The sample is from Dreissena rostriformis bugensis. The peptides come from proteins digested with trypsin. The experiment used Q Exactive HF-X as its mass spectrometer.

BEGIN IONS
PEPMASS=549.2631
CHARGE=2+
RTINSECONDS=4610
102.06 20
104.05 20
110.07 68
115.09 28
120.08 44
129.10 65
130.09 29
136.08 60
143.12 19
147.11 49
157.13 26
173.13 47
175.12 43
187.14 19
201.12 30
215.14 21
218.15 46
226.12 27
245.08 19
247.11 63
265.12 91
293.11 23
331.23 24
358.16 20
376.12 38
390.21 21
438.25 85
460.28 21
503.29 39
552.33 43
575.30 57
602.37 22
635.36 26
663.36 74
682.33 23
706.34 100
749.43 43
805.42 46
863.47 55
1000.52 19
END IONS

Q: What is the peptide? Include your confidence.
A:
- EYVMDEIAK	99%

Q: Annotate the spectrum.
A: 102.06 a1, 104.05 imm. M, 129.10 y1-H2O, 130.09 y1-NH3, 136.08 imm. Y, 147.11 y1, 201.12 y2-NH3, 218.15 y2, 265.12 a2, 293.11 b2, 331.23 y3, 358.16 internal DEI, 376.12 internal MDE, 460.28 y4, 575.30 y5, 706.34 y6, 805.42 y7

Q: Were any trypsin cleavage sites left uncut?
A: None.

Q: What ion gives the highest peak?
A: Assignment for m/z 706.34: y6, i.e. the last 6 residues (MDEIAK), charge 1+.

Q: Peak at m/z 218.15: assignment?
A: m/z 218.15 is due to y2, that is, the last 2 residues (AK), charge 1+.

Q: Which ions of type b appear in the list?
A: b2.